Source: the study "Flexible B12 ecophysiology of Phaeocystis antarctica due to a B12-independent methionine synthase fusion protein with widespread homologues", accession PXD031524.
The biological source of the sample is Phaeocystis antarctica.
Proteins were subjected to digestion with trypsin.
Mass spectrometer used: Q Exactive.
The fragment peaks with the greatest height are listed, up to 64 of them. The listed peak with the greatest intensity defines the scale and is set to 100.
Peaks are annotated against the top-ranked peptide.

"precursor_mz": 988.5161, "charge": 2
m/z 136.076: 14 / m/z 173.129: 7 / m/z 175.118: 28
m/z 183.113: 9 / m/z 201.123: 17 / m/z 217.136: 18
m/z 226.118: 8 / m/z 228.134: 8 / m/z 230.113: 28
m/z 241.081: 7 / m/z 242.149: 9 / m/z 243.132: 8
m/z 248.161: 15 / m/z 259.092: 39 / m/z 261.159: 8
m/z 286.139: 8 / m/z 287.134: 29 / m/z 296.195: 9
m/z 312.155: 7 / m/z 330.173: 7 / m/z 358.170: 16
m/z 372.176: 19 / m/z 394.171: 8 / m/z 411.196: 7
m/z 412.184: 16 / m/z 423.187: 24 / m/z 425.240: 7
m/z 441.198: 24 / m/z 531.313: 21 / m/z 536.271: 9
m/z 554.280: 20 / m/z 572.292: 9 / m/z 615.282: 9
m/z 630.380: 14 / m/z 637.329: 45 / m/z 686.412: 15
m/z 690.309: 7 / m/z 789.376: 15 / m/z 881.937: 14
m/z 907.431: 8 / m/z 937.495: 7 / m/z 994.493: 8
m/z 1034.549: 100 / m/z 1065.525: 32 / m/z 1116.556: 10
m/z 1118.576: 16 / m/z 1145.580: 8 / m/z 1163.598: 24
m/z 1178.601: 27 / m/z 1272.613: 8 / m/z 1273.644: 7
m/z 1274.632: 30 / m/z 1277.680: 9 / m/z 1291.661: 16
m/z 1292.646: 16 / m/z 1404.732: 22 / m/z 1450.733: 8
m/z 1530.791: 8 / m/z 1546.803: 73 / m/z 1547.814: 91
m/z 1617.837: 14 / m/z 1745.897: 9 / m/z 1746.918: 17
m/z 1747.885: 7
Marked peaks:
136.076  imm. Y
241.081  b2-H2O
259.092  b2
286.139  int(VGE)
372.176  b3
412.184  int(QEPG)
441.198  b4-H2O
531.313  y5
554.280  b5-H2O
572.292  b5
630.380  y6
637.329  y12-H2O++
937.495  y9
1034.549  y10
1145.580  y11-H2O
1163.598  y11
1273.644  y12-H2O
1274.632  y12-NH3
1291.661  y12
1404.732  y13
Best hit: EELSLLQEPGSYVGEVVK
Probability correct: 99%
Modifications: none
Calculated mass: 1975.0150 Da
Mass error: +1.3 ppm
From protein: Proteasomal ATPase OB C-terminal domain-containing protein (PANT1444_LOCUS8062, A0A7S0HI77)
Residues whose order the peaks leave open: S4-L5, G10-Y12, G14-K18